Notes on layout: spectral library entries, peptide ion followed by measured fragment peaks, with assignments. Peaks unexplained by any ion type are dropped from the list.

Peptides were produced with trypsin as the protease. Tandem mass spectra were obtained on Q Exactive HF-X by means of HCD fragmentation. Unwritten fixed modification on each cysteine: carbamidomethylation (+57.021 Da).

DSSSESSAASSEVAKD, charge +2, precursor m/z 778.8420
102.058 / 9 E immonium
175.074 / 18 a2+
185.059 / 13 b2-H2O+
199.075 / 13 SE-H2O internal
200.143 / 25 AK internal
203.069 / 29 b2+
217.085 / 19 SE internal
262.143 / 54 y2+
272.091 / 57 b3-H2O+
286.108 / 24 SSE-H2O internal
290.103 / 13 b3+
304.119 / 17 SSE internal
333.182 / 53 y3+
359.126 / 30 b4-H2O+
377.135 / 8 b4+
432.253 / 30 y4+
474.226 / 10 y10-NH3++
488.169 / 24 b5-H2O+
506.179 / 20 b5+
544.268 / 16 y5-NH3+
561.298 / 10 y5+
648.323 / 26 y6+
735.364 / 65 y7+
806.398 / 61 y8+
822.325 / 11 b9+
877.436 / 40 y9+
964.477 / 69 y10+
1051.506 / 100 y11+
1180.545 / 32 y12+
1267.571 / 23 y13+
1354.616 / 11 y14+
Estimated probability: 0.99

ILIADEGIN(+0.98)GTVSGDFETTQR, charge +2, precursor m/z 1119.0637
175.122 / 16 y1+
185.131 / 3 IA internal
187.075 / 5 AD internal
199.183 / 30 a2+
227.178 / 83 b2+
245.080 / 4 DE internal
298.216 / 9 LIA internal
300.159 / 18 IAD internal
302.102 / 7 DEG internal
303.181 / 9 y2+
316.117 / 4 ADE internal
340.264 / 30 b3+
373.139 / 8 ADEG internal
383.308 / 4 a4+
387.196 / 4 IN(+0.98)GT internal
404.231 / 16 y3+
411.302 / 10 b4+
413.246 / 18 LIAD internal
415.188 / 7 DEGI internal
429.204 / 12 IADE internal
505.280 / 26 y4+
508.321 / 8 b5-H2O+
526.331 / 18 b5+
627.378 / 3 a6+
634.324 / 11 y5+
637.368 / 5 b6-H2O+
655.376 / 10 b6+
684.401 / 11 a7+
694.388 / 11 b7-H2O+
712.397 / 41 b7+
781.394 / 29 y6+
797.490 / 6 a8+
807.469 / 4 b8-H2O+
825.484 / 13 b8+
896.419 / 8 y7+
953.444 / 29 y8+
1040.478 / 69 y9+
1110.058 / 5 precursor-H2O++
1139.546 / 26 y10+
1179.640 / 3 b12-H2O+
1240.596 / 19 y11+
1297.619 / 39 y12+
1394.635 / 10 y13-H2O+
1412.650 / 100 y13+
1525.738 / 13 y14+
1582.757 / 31 y15+
1711.796 / 8 y16+
1826.841 / 9 y17+
Estimated probability: 0.98

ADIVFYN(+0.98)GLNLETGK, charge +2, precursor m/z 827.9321
120.083 / 14 F immonium
129.104 / 9 y1-H2O+
130.088 / 3 y1-NH3+
136.078 / 17 Y immonium
147.115 / 7 y1+
185.167 / 10 IV-CO internal
187.074 / 7 b2+
201.126 / 5 DI-CO internal
204.137 / 7 y2+
213.162 / 8 IV internal
215.142 / 6 LE-CO internal
219.152 / 9 VF-CO internal
228.137 / 3 LN internal
229.121 / 5 DI internal
243.136 / 6 LE internal
247.147 / 10 VF internal
272.164 / 13 a3+
285.161 / 3 GLN internal
286.143 / 3 N(+0.98)GL internal
300.159 / 100 b3+
305.186 / 17 y3+
328.192 / 5 DIV internal
357.182 / 5 NLE internal
371.234 / 13 a4+
399.229 / 27 b4+
416.220 / 4 y4-H2O+
434.229 / 11 y4+
518.306 / 6 a5+
546.302 / 7 b5+
547.317 / 9 y5+
555.286 / 4 y10++
661.360 / 10 y6+
774.449 / 5 y7+
831.467 / 20 y8+
946.501 / 40 y9+
1091.551 / 5 y10-H2O+
1109.564 / 45 y10+
1238.624 / 4 y11-H2O+
1256.634 / 40 y11+
1355.707 / 6 y12+
Estimated probability: 0.99